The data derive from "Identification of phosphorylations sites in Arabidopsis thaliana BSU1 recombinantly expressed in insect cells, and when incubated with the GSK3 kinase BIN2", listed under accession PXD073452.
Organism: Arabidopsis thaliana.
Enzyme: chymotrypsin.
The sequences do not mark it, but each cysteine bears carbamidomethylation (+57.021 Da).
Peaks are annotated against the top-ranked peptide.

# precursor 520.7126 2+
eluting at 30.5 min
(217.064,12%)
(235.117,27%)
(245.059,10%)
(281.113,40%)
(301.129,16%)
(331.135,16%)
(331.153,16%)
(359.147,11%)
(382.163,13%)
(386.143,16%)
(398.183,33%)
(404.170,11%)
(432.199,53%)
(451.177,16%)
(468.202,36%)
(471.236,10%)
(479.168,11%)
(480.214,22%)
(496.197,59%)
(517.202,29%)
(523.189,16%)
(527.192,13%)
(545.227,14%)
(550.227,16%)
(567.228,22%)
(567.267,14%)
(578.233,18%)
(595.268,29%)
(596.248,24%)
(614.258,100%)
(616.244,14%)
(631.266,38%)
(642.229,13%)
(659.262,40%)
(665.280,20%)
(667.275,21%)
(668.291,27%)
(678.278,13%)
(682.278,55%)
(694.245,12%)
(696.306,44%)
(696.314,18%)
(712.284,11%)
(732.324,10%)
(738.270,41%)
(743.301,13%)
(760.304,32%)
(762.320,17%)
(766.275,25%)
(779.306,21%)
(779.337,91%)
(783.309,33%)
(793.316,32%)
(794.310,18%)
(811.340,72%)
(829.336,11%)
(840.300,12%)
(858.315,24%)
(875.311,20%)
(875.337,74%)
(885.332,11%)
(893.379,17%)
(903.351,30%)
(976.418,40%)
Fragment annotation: 281.11 -> y(2), 382.16 -> y(3), 545.23 -> y(4), 682.28 -> y(5), 779.34 -> y(6), 893.38 -> y(7), 496.20 -> b(4), 659.26 -> b(5), 760.30 -> b(6), 875.34 -> b(7), 245.06 -> b(2)-NH3, 432.20 -> b(4)-CH4SO, 479.17 -> b(4)-NH3, 642.23 -> b(5)-NH3, 696.31 -> b(6)-CH4SO, 811.34 -> b(7)-CH4SO, 858.32 -> b(7)-NH3, 468.20 -> a(4), 631.27 -> a(5), 398.18 -> internal-PHY, 517.20 -> internal-HYTD, 614.26 -> internal-PHYTD
Suggested sequence: M[Oxidation]NPHYTDF
Posterior probability: 0.99
Modifications: oxidation on M1 | Elemental formula: C46H61N11O15S | Monoisotopic mass: 1039.4069 Da | Bonds covered: 7 of 7 | Observed mass: 1039.411 Da | Peptide ends: one end was not made by the enzyme